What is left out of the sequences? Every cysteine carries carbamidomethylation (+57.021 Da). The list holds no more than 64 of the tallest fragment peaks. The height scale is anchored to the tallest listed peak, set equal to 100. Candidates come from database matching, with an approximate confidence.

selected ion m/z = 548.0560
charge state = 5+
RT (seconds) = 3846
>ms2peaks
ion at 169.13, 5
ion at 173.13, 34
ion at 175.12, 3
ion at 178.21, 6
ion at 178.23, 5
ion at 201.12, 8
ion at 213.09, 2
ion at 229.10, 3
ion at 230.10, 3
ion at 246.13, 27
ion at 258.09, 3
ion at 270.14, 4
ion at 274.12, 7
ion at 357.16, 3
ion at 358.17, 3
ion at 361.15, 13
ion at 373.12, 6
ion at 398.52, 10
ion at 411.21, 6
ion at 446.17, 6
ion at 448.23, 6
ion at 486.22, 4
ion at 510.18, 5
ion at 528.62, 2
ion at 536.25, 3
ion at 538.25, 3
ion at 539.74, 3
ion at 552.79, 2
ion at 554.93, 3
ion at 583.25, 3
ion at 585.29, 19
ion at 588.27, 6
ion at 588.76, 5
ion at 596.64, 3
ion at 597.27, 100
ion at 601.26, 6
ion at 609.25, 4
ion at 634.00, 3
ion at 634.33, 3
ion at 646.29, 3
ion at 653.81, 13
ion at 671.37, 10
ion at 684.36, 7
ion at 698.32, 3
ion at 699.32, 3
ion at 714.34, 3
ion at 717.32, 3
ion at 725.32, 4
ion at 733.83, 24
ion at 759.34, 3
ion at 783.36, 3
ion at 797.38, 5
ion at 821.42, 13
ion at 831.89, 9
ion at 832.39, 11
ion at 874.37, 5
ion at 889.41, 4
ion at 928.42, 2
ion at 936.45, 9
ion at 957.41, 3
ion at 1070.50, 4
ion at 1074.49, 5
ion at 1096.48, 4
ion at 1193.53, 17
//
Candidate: SICLGDAK[+114.0429]DPVCLPCDHVHCLR
Reliability: firm
Mods: a diglycine remnant of ubiquitin on K8; Theoretical neutral mass: 2735.2400 Da; Precursor mass error: +1.3 ppm; Intensity explained: 82%; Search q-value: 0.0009; Precursor neutral mass: 2735.244 Da; Specificity: one end was not made by the enzyme; Residues the ladder does not order: S1-I2, L4-D6, C20-L21
Marked peaks:
175.12,y1
448.23,y3
585.29,y4
684.36,y5
821.42,y6
411.21,y6++
936.45,y7
1096.48,y8
1193.53,y9
597.27,y9++
398.52,y9+++
653.81,y10++
733.83,y11++
783.36,y12++
831.89,y13++
554.93,y13+++
889.41,y14++
201.12,b2
361.15,b3
646.29,b6
717.32,b7
1074.49,b9
539.74,y8-H2O++
588.27,y9-H2O++
588.76,y9-NH3++
725.32,y11-NH3++
699.32,b7-H2O
173.13,a2
213.09,internal DP
230.10,internal PC-CO
246.13,internal IC-CO
258.09,internal PC
274.12,internal IC
357.16,internal PVC
358.17,internal K[+114.0429]D
373.12,internal PCD
446.17,internal CLGD
510.18,internal PCDH
609.25,internal PCDHV
832.39,y13++ iso1

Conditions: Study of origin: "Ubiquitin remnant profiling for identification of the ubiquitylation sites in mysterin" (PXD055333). Derived from Homo sapiens. The sample: strain: HEK293T; material: cells; genotype: mysterin RZ finger mutant (H4509A) overexpression; extract: K-ε-GG ubiquitin remnant peptide enrichment. The digestion used trypsin. Tandem mass spectra were obtained on Orbitrap Fusion Lumos by means of HCD fragmentation.